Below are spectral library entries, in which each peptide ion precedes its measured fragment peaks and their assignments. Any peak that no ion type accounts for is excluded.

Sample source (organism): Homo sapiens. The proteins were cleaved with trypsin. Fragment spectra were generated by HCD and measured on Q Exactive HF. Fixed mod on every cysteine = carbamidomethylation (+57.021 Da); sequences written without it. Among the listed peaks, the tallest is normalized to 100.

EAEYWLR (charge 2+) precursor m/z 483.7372
136.075=100 immonium Y
158.092=7 y(1)-NH3
159.091=19 immonium W
173.092=22 a(2)
175.119=78 y(1)
183.076=34 b(2)-H2O
201.087=10 b(2)
271.176=9 y(2)-NH3
288.202=39 y(2)
312.119=8 b(3)-H2O
474.281=46 y(3)
637.346=41 y(4)
748.378=15 y(5)-H2O
766.386=25 y(5)
837.422=7 y(6)
P(correct): 99%